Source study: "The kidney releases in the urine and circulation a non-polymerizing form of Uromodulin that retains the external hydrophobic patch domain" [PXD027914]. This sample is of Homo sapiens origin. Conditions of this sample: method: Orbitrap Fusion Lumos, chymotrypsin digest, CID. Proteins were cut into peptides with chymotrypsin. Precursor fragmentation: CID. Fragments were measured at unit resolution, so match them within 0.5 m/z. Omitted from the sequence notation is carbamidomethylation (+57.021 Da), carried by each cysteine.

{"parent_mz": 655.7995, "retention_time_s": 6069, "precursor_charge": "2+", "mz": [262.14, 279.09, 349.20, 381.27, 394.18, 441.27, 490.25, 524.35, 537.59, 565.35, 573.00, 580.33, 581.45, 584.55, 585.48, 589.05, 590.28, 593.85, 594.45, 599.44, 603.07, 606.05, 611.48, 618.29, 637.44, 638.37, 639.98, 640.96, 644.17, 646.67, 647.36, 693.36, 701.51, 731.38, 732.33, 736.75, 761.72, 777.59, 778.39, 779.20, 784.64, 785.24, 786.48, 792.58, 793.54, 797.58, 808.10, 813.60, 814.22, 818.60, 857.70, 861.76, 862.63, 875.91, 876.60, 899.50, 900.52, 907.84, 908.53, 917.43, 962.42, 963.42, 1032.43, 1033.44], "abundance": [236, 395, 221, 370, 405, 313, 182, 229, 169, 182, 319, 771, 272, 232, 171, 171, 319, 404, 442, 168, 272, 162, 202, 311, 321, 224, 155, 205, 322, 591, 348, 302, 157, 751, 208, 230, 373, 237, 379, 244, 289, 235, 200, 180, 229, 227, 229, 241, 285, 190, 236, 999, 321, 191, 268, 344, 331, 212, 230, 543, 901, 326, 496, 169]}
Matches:
1) NFSPGN[+0.9840]LSVDPY	0.95
Calculated monoisotopic mass: 1309.5826 Da
Error: +1.4 ppm
Matched intensity: 35%
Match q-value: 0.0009
From protein: Lipopolysaccharide-binding protein (LBP, P18428)
Location: 350-361
Protein's organism: Homo sapiens
Ions assigned:
* 279.09 = y2
* 394.18 = y3
* 580.33 = y5
* 693.36 = y6
* 962.42 = y9
* 262.14 = b2
* 349.20 = b3
* 618.29 = b6
* 731.38 = b7
* 917.43 = b9
* 1032.43 = b10
* 646.67 = p-18^2
* 581.45 = y5 iso1
* 732.33 = b7 iso1
* 963.42 = y9 iso1
* 1033.44 = b10 iso1